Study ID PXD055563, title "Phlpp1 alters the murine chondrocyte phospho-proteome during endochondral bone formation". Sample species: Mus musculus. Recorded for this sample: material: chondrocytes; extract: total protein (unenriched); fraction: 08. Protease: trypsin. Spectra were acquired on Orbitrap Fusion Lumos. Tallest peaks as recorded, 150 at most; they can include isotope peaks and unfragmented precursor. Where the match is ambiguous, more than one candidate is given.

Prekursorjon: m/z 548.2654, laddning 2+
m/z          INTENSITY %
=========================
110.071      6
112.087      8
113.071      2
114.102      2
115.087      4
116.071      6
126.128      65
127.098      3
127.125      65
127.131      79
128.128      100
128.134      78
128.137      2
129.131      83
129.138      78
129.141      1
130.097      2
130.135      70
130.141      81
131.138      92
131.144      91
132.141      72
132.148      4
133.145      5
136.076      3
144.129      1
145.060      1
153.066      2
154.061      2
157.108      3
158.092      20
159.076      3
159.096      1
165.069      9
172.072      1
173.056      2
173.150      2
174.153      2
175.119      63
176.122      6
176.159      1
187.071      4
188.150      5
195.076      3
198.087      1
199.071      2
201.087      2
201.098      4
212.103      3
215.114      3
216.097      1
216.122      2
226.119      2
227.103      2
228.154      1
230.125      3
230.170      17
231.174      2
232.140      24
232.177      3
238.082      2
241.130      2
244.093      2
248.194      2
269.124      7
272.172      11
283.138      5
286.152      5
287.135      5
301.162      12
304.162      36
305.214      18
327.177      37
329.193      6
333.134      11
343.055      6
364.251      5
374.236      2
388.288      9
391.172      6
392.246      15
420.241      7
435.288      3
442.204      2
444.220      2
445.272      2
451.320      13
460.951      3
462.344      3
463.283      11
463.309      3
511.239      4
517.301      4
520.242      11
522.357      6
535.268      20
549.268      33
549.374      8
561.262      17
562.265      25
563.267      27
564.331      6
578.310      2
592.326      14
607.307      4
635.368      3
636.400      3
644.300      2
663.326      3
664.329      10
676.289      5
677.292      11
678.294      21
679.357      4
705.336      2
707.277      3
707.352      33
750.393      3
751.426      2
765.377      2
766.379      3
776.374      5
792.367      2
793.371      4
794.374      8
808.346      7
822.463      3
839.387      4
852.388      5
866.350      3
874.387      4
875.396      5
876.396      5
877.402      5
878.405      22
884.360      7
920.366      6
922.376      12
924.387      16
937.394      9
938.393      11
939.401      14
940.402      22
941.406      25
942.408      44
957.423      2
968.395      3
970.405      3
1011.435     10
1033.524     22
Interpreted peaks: reporter ion = 128.128 | reporter ion = 131.138 | reporter ion = 131.144 | reporter ion = 129.131 | reporter ion = 130.141 | reporter ion = 127.131 | reporter ion = 128.134 | reporter ion = 129.138 | reporter ion = 132.141 | reporter ion = 130.135 | reporter ion = 126.128 | reporter ion = 127.125 | y1 = 175.119 | y2 = 304.162 | y1-NH3 = 158.092 | b2 = 535.268 | tag ion = 305.214 | y5 = 561.262 | a1 = 392.246 | imm(R-NH3) = 112.087 | b1 = 420.241 | y1 isotope = 176.122 | y6 = 676.289 | y2-H2O = 286.152 | y2-NH3 = 287.135 | reporter ion = 133.145 | reporter ion = 132.148 | y1-H2O = 157.108 | b4 = 663.326 | a3 = 578.310 | int. DAG = 244.093 | b5 = 792.367 | reporter ion = 128.137 | y1-NH3 isotope = 159.096 | reporter ion = 129.141
Proposed peptide: [TMTpro]-DDAGEER - 0.95
Chemical formula: C37[13C]7H71N11[15N]2O19 | Calculated mass: 1094.5165 Da | Mass error: -0.2 ppm | Intensity explained: 59% | Bonds covered: 5 of 6 | Stretches of unproven order: A3-G4